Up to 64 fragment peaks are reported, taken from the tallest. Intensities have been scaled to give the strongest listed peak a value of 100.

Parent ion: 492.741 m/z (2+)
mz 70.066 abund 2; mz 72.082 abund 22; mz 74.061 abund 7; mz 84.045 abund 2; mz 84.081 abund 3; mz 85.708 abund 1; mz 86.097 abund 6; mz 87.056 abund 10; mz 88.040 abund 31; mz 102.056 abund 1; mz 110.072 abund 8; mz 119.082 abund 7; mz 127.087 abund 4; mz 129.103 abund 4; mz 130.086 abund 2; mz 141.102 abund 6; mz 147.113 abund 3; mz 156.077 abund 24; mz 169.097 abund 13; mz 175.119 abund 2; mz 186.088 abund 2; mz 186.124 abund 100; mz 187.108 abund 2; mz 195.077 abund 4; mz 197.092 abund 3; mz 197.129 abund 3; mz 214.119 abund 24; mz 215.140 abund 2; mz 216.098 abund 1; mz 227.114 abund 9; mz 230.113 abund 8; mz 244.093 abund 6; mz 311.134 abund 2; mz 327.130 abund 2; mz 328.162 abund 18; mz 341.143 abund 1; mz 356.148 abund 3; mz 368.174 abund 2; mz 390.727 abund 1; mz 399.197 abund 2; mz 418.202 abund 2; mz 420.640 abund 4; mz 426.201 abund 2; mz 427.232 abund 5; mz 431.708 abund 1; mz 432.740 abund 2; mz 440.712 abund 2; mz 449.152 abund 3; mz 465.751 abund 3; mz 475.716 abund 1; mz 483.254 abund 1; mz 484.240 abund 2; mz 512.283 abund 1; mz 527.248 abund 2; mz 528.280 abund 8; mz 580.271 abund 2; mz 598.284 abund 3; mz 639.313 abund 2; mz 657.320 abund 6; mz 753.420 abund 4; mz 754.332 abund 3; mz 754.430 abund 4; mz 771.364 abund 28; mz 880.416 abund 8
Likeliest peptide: NVNETVTAH
Confidence: 99%
Calculated mass: 983.4672 Da; Cleavages seen: 7 of 8; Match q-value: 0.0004; Protein: Eukaryotic translation initiation factor 3 subunit M (WBGene00305054, A0A8R1V516); Protein positions: 380-388; Precursor neutral mass: 983.467 Da
Labelled peaks:
72.082  imm. V
74.061  imm. T
84.045  imm. E-18
87.056  a1
102.056  imm. E
110.072  imm. H
156.077  y1
186.124  a2
197.092  b2-17
214.119  b2
216.098  internal NE-28
227.114  y2
244.093  internal NE
311.134  b3-17
328.162  b3
427.232  y4
528.280  y5
639.313  b6-18
657.320  b6
754.332  y7-17
771.364  y7

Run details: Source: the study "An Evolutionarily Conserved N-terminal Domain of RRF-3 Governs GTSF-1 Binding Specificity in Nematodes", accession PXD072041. Organisms in this study: Caenorhabditis briggsae and Pristionchus pacificus. Conditions of this sample: material: whole animals (gravid adults); genotype: wild type; treatment: IgG control (rabbit IgG); time: adult; extract: immunoprecipitation. Protease for the digest: trypsin. Recorded with HCD fragmentation (instrument: Q Exactive Plus).